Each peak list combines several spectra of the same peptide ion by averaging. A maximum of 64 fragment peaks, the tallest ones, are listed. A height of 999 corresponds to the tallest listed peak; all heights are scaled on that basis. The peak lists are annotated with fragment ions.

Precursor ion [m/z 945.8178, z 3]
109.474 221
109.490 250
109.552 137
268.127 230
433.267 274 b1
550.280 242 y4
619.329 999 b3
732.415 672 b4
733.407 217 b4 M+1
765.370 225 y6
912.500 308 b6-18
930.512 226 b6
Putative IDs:
* [iTRAQ8plex]-QADLPTIPSTLEEELETNPFMR: 0.90
Monoisotopic mass: 2834.4315 Da
Matched intensity: 79%

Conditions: The sample was taken from Arabidopsis thaliana. Frag. method: HCD.